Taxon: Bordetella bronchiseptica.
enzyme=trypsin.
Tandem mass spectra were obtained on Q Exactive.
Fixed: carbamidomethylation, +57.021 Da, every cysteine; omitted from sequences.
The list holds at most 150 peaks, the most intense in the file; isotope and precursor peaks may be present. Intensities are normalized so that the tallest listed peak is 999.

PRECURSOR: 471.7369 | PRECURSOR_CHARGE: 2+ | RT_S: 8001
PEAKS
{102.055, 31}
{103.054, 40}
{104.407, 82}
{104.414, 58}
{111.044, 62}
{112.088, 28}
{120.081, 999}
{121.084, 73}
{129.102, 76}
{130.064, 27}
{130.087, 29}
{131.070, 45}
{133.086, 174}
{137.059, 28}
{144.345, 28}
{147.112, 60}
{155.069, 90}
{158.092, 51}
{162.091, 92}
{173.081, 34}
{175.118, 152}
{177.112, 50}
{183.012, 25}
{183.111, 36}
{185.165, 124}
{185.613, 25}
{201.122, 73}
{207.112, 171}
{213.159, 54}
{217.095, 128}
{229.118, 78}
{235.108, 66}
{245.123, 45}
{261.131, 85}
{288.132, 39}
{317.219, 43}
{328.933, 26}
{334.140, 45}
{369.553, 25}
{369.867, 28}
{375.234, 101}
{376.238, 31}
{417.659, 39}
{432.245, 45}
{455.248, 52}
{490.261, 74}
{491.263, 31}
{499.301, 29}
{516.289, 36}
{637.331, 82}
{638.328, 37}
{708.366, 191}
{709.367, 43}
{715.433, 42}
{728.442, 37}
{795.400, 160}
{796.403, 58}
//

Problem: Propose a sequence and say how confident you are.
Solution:
1) FSAFDISR, probability 0.99

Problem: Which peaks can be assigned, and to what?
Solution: 112.088 Imm-R-NH3, 120.081 Imm-F, 121.084 Imm-F M+1, 158.092 y1-NH3, 175.118 y1, 183.111 internal-IS-H2O, 201.122 internal-IS, 207.112 a2, 217.095 b2-H2O, 229.118 internal-DI, 235.108 b2, 245.123 y2-NH3, 288.132 b3-H2O, 334.140 internal-AFD, 375.234 y3, 376.238 y3 M+1, 490.261 y4, 491.263 y4 M+1, 637.331 y5, 708.366 y6, 709.367 y6 M+1, 795.400 y7, 796.403 y7 M+1

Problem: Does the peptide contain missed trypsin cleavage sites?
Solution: There are none.

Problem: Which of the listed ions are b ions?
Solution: b2.